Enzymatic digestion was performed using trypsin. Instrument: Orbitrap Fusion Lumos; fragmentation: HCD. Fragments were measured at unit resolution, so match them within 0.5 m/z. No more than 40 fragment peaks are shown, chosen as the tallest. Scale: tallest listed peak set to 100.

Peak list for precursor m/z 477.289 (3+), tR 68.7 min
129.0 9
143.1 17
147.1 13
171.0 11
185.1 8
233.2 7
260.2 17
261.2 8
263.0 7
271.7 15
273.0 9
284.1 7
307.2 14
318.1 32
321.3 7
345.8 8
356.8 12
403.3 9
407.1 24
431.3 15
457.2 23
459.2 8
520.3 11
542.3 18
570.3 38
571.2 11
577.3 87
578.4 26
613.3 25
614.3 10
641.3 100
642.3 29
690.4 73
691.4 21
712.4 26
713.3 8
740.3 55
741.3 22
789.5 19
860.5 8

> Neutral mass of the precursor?
Take the m/z, subtract 1.00728, multiply what remains by 3, and you get 1428.845 Da.

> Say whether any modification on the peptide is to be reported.
No, there is none to report.

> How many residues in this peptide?
13 amino acid residues.

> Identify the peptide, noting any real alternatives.
QRDGIAVIGIFLK (prob. 0.95)

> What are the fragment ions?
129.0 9 y(1)-H2O
143.1 17 b(2)++
147.1 13 y(1)
171.0 11 n/a
185.1 8 n/a
233.2 7 n/a
260.2 17 y(2)
261.2 8 n/a
263.0 7 n/a
271.7 15 n/a
273.0 9 n/a
284.1 7 n/a
307.2 14 n/a
318.1 32 n/a
321.3 7 b(6)++
345.8 8 y(6)++
356.8 12 n/a
403.3 9 n/a
407.1 24 y(3)
431.3 15 y(8)++
457.2 23 b(4)
459.2 8 n/a
520.3 11 y(4)
542.3 18 a(5)
570.3 38 b(5)
571.2 11 b(5) isotope
577.3 87 y(5)
578.4 26 y(5) isotope
613.3 25 n/a
614.3 10 n/a
641.3 100 b(6)
642.3 29 n/a
690.4 73 y(6)
691.4 21 y(6) isotope
712.4 26 n/a
713.3 8 n/a
740.3 55 b(7)
741.3 22 b(7) isotope
789.5 19 y(7)
860.5 8 y(8)

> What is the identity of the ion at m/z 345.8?
mz=345.8; ion=y(6)++; description=the last 6 residues (IGIFLK), charge 2+

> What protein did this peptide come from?
Carbonic anhydrase 3 (CA3, P07451), residues 136 to 148.

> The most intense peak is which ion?
Assignment for m/z 641.3: b(6), i.e. the first 6 residues (QRDGIA), charge 1+.

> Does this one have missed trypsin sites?
1, after R2.